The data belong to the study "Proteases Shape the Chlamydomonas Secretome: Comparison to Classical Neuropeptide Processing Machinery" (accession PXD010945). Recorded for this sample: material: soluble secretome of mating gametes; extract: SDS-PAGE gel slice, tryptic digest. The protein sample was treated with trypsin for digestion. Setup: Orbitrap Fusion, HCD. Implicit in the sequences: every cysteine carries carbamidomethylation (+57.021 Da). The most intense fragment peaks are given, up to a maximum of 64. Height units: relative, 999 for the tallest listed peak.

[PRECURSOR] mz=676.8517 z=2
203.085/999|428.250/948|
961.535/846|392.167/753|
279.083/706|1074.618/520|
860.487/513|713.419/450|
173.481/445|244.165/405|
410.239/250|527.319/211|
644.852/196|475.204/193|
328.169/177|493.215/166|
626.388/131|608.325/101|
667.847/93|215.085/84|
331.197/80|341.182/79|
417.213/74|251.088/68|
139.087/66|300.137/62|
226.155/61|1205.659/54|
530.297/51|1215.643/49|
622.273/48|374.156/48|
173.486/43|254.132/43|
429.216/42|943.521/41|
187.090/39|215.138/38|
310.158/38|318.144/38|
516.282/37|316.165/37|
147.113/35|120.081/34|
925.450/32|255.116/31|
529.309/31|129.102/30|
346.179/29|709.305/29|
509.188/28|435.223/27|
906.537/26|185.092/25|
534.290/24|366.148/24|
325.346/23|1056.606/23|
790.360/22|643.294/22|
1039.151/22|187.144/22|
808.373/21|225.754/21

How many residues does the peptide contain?
It contains 12 residues.

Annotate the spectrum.
147.113,y1+ +K
244.165,y2+ +P
331.197,y3+ +S
428.250,y4+ +P
527.319,y5+ +V
626.388,y6+ +V
713.419,y7+ +S
860.487,y8+ +F
961.535,y9+ +T
1074.618,y10+ +L
1205.659,y11+ +M
279.083,b2+ +M[Oxidation]M
392.167,b3+ +L
493.215,b4+ +T
925.450,b8+
129.102,y1-H2O+
226.155,y2-H2O+
410.239,y4-H2O+
943.521,y9-H2O+
1056.606,y10-H2O+
215.085,b2-CH4SO+
328.169,b3-CH4SO+
374.156,b3-H2O+
429.216,b4-CH4SO+
475.204,b4-H2O+
622.273,b5-H2O+
709.305,b6-H2O+
808.373,b7-H2O+
251.088,a2+
644.852,precursor-CH4SO++
667.847,precursor-H2O++
185.092,int(PS)
187.144,int(LT-CO)
215.138,int(LT)
346.179,int(MLT)
435.223,int(TFSV)
120.081,Imm-F

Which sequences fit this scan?
* M[Oxidation]MLTFSVVPSPK | 95%

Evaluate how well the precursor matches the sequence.
The calculated m/z comes out at 676.8513, for an error of +0.6 ppm.

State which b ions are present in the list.
b2, b3, b4 and b8.

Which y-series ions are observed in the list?
y1, y2, y3, y4, y5, y6, y7, y8, y9, y10 and y11.